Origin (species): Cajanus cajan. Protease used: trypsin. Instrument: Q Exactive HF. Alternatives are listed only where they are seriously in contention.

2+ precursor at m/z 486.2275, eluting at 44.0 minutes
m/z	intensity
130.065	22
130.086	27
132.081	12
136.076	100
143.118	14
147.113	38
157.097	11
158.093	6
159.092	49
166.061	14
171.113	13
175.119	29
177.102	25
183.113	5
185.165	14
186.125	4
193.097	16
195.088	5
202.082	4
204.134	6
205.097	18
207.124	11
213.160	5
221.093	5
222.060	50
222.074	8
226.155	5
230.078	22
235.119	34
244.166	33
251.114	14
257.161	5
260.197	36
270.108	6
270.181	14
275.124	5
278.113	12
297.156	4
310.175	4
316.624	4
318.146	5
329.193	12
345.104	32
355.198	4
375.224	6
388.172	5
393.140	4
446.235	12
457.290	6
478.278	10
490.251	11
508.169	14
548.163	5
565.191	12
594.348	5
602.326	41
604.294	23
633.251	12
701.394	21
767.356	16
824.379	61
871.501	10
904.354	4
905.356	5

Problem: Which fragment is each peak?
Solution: [(130.09, "y1-17"), (136.08, "imm(Y)"), (147.11, "y1"), (177.10, "a2"), (205.10, "b2"), (260.20, "y2"), (345.10, "int. NDD"), (375.22, "y3"), (393.14, "int. YND"), (490.25, "y4"), (508.17, "int. YNDD"), (604.29, "y5"), (767.36, "y6"), (824.38, "y7")]

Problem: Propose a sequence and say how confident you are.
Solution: FGYNDDIK, probability 0.99

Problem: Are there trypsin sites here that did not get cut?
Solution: None.